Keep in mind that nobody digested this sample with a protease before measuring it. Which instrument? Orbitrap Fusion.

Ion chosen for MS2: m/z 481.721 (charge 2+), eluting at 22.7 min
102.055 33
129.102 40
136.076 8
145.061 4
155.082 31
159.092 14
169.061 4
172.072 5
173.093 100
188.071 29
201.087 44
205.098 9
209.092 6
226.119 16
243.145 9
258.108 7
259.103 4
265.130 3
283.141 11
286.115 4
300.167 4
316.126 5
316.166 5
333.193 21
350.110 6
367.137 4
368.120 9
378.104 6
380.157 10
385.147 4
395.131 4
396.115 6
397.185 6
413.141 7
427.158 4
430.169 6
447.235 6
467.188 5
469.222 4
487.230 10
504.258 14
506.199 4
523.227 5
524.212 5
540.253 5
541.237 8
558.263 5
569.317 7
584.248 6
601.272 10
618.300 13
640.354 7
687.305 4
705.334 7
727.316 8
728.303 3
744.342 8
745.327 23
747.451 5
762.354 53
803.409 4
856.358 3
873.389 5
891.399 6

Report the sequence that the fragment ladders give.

The precursor ion (m/z 481.721, charge 2+) has a neutral mass of 961.427 Da.

The y-ion series, read from the C-terminus, with a start of 19.018 (water plus a proton):
y1 205.098: +186.080 = W
y2 333.193: +128.095 = K
y3 447.235: +114.042 = N
y4 504.258: +57.023 = G
y5 618.300: +114.042 = N
y6 705.334: +87.034 = S
y7 762.354: +57.020 = G
y8 891.399: +129.045 = E
Step from the last y ion to MH+: 71.04 = A

b ions: N-terminus first, starting mass one proton (1.007):
b2 201.087: +200.080 = a gap that could be A + E, or C + P
b3 258.108: +57.021 = G

The matching peptide is AEGSNGNKW; 961.425 Da is its calculated mass.

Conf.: very high
Fragment matches: {"y1": 205.098, "y2": 333.193, "y3": 447.235, "y4": 504.258, "y5": 618.300, "y6": 705.334, "y7": 762.354, "y8": 891.399, "b2": 201.087, "b3": 258.108, "y2-NH3": 316.166, "y4-NH3": 487.230, "y5-NH3": 601.272, "y7-H2O": 744.342, "y7-NH3": 745.327, "y8-H2O": 873.389, "a2": 173.093, "internal GS": 145.061, "internal NG": 172.072, "internal NK": 243.145, "internal GSN": 259.103, "internal NGN": 286.115, "internal GNK": 300.167, "internal GSNG": 316.126, "immonium E": 102.055, "immonium W": 159.092}